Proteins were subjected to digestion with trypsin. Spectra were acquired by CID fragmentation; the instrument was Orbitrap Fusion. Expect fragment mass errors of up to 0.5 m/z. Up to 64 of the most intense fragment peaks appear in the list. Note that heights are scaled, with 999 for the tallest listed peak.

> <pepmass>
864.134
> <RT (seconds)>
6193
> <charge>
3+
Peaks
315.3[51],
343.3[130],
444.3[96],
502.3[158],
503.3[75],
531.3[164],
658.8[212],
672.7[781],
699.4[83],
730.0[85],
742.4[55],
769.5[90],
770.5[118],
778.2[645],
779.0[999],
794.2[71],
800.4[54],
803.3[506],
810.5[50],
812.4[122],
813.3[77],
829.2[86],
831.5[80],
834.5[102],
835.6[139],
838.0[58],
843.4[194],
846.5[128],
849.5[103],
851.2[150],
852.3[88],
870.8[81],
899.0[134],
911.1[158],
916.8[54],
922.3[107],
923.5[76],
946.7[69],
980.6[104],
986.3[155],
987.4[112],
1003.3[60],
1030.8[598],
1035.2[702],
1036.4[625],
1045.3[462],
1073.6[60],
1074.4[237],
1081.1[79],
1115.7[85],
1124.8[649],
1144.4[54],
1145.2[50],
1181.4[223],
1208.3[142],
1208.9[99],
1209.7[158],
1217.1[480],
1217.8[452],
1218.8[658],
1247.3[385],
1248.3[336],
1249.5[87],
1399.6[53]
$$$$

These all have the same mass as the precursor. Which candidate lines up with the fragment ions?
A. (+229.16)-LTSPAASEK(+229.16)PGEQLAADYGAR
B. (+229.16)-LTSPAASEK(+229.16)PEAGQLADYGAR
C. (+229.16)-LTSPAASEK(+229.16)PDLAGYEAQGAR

C fits best. Matched b and y ion counts: 16 for A, 17 for B and 27 for C.

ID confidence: almost certain, 99%
Ions assigned: 343.3 is b1; 444.3 is b2; 502.3 is y5; 531.3 is b3; 672.7 is b9++; 699.4 is b5; 742.4 is a6; 769.5 is b11-H2O++; 770.5 is b6; 778.2 is b11++; 794.2 is y7; 803.3 is y13++; 829.2 is a7; 851.2 is y8; 852.3 is y8 13C; 870.8 is b13++; 899.0 is b14++; 911.1 is y15++; 922.3 is y9; 946.7 is y16++; 980.6 is b15++; 986.3 is b8; 987.4 is b8 13C; 1030.8 is y18++; 1035.2 is y10; 1045.3 is b16++; 1074.4 is y19++; 1124.8 is y20++; 1144.4 is b18++; 1208.3 is b20++; 1247.3 is y12; 1248.3 is y12 13C